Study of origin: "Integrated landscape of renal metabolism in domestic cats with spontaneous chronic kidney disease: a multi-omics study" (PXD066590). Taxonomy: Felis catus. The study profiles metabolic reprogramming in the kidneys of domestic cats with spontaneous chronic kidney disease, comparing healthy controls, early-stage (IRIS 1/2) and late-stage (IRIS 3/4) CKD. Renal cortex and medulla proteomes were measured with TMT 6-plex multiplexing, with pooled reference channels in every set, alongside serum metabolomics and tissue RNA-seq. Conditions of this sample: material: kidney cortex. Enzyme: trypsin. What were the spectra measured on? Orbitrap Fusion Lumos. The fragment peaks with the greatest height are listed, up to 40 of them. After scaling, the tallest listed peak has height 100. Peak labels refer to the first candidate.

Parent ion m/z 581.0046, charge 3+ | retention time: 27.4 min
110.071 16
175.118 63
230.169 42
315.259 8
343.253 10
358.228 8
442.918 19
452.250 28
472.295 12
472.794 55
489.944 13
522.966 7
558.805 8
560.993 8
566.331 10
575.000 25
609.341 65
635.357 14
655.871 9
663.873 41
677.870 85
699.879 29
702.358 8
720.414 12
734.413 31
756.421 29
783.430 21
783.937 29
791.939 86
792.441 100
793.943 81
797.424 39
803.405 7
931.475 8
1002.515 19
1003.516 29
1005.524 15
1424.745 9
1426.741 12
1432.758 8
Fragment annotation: 110.071 imm. H; 175.118 y1; 230.169 intact tag; 315.259 a1; 343.253 b1; 472.295 b2; 472.794 b4 2+; 575.000 precursor-H2O 3+; 609.341 b7 2+; 635.357 y9 2+; 677.870 b8 2+; 699.879 y10 2+; 734.413 b9 2+; 797.424 y7
Interpretation: [TMT6plex]-IEK[TMT6plex]DTDGHLVR - 0.99
Explained intensity: 44%
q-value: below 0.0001
Source protein: PDZ domain-containing protein (PDZK1, A0ABI7ZKX1)
Location: 101-111
Measured neutral mass: 1739.992 Da